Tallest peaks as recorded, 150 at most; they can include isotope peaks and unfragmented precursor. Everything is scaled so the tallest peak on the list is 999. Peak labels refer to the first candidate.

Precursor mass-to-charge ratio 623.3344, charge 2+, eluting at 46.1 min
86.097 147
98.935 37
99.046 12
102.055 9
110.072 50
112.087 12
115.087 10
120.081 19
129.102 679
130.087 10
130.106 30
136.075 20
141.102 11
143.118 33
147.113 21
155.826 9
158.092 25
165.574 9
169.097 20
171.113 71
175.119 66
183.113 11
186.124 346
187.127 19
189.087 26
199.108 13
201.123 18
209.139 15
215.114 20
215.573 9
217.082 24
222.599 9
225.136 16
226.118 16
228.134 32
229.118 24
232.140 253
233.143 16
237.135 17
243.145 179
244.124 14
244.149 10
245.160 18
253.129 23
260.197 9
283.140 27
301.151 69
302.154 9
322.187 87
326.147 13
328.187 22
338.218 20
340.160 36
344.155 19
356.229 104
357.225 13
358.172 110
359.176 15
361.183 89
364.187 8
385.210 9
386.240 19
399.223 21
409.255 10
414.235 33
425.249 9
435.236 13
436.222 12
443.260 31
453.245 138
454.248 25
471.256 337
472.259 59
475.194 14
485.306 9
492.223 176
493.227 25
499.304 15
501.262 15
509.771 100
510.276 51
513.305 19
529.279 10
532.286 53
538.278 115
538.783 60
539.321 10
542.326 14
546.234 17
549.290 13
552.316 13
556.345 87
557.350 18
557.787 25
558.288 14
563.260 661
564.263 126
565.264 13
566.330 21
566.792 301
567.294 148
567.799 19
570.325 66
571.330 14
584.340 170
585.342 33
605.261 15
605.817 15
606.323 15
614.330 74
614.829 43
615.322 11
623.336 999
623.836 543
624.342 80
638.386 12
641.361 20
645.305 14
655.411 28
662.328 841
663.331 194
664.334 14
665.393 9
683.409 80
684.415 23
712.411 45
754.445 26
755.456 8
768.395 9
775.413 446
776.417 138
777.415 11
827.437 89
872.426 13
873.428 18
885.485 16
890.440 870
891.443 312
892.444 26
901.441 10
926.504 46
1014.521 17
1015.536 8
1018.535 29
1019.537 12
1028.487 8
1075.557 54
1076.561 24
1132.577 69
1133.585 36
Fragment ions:
y1	175.119
y2	232.140
y3	361.183
y4	492.223
y5	563.260
y6	662.328
y7	775.413
y8	890.440
y9	1018.535
y9^2	509.771
y10	1075.557
y10^2	538.278
y11	1132.577
y11^2	566.792
b2	171.113
b3	228.134
b4	356.229
b5	471.256
b6	584.340
b7	683.409
b8	754.445
b9	885.485
b10	1014.521
y1-NH3	158.092
y2-NH3	215.114
y3-NH3	344.155
y4-NH3	475.194
y5-NH3	546.234
y6-NH3	645.305
y8-H2O	872.426
y9-NH3^2	501.262
y10-H2O^2	529.279
y11-H2O^2	557.787
b4-H2O	338.218
b5-H2O	453.245
b6-H2O	566.330
b7-H2O	665.393
a2	143.118
a5	443.260
a6	556.345
a7	655.411
parent-H2O^2	614.330
parent^2	623.336
GK internal	186.124
DI-CO internal	201.123
DI internal	229.118
GGK internal	243.145
GKD internal	301.151
VAM internal	302.154
DIV internal	328.187
GGKD internal	358.172
DIVA internal	399.223
GKDI internal	414.235
L/I immonium	86.097
E immonium	102.055
R-NH3 immonium	112.087
GK internal M+1	187.127
y2 M+1	233.143
GGK internal M+1	244.149
GGKD internal M+1	359.176
b5-H2O M+1	454.248
b5 M+1	472.259
y4 M+1	493.227
y9^2 M+1	510.276
y10^2 M+1	538.783
a6 M+1	557.350
y11-H2O^2 M+1	558.288
y5 M+1	564.263
y5 M+2	565.264
y11^2 M+1	567.294
y11^2 M+2	567.799
b6 M+1	585.342
parent-H2O^2 M+1	614.829
parent^2 M+1	623.836
parent^2 M+2	624.342
y6 M+1	663.331
y6 M+2	664.334
b7 M+1	684.415
y7 M+1	776.417
y7 M+2	777.415
y8 M+1	891.443
y8 M+2	892.444
y9 M+1	1019.537
y10 M+1	1076.561
y11 M+1	1133.585
Peptide candidates:
- LGGKDIVAMEGR, near certain, 99%
PTMs: none
Error: -0.4 ppm
Matched intensity: 83%
Taxon: Segatella baroniae
Residues the ladder does not order: none

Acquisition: Taxon: Segatella baroniae B14. enzyme=trypsin. Spectra from Q Exactive HF, fragmentation method HCD.